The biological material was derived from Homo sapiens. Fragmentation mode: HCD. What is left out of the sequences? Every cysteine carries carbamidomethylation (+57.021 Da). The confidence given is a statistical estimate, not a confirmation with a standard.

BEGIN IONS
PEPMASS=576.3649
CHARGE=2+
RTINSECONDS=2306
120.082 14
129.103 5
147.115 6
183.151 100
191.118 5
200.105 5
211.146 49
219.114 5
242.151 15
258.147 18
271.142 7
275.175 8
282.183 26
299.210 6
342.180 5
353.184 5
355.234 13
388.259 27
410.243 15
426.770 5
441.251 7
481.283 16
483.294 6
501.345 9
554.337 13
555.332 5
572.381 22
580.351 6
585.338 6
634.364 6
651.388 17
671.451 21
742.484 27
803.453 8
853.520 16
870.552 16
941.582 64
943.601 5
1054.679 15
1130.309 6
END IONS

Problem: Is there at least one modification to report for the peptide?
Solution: The answer is no.

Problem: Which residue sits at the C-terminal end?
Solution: Lysine (K).

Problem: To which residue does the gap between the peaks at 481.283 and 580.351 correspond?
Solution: The spacing of 99.068 matches valine (V), whose residue mass is 99.068.

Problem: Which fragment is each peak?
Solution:
ion	m/z
y1-H2O	129.10
y1	147.12
a2	183.15
int AQ	200.11
b2	211.15
int LQ	242.15
y2-NH3	258.15
int AQA	271.14
y2	275.18
b3	282.18
int ILQ	355.23
y3	388.26
b4	410.24
b5	481.28
y4	501.35
y5	572.38
b6	580.35
b7-NH3	634.36
b7	651.39
y6	671.45
y7	742.48
y8-NH3	853.52
y8	870.55
y9	941.58
y10	1054.68

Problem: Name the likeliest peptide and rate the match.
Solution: PLAQAVAILQK, almost certain

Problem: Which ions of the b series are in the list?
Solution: b2, b3, b4, b5, b6 and b7.

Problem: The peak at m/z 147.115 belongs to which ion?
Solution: You are looking at y1 at m/z 147.115, which corresponds to the last residue (K), charge 1+.